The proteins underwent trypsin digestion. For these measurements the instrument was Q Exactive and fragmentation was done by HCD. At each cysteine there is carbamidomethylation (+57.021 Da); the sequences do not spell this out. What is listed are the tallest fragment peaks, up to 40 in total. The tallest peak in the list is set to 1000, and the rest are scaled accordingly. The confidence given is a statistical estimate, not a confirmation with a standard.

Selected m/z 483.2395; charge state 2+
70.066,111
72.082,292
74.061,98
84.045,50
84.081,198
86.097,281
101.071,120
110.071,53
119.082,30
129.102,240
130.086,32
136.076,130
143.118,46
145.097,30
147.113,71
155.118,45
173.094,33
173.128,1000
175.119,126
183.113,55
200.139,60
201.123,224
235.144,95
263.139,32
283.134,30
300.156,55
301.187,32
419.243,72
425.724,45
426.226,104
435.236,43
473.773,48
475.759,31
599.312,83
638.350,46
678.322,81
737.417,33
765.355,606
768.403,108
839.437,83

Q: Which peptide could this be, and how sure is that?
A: TVSGSDLMR 0.99

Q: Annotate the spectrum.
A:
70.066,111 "?"
72.082,292 "immonium V"
74.061,98 "a1"
84.045,50 "?"
84.081,198 "?"
86.097,281 "immonium L/I"
101.071,120 "?"
110.071,53 "?"
119.082,30 "?"
129.102,240 "?"
130.086,32 "?"
136.076,130 "?"
143.118,46 "?"
145.097,30 "?"
147.113,71 "?"
155.118,45 "?"
173.094,33 "?"
173.128,1000 "a2"
175.119,126 "y1"
183.113,55 "b2-H2O"
200.139,60 "?"
201.123,224 "b2"
235.144,95 "?"
263.139,32 "?"
283.134,30 "?"
300.156,55 "?"
301.187,32 "?"
419.243,72 "y3"
425.724,45 "?"
426.226,104 "?"
435.236,43 "?"
473.773,48 "?"
475.759,31 "?"
599.312,83 "?"
638.350,46 "?"
678.322,81 "y6"
737.417,33 "?"
765.355,606 "y7"
768.403,108 "?"
839.437,83 "?"

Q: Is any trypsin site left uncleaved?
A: The peptide contains none.

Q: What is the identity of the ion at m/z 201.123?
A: m/z 201.123 represents b2, namely the first 2 residues (TV), charge 1+.

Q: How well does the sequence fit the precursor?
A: Computed m/z 483.2397, giving -0.3 ppm error.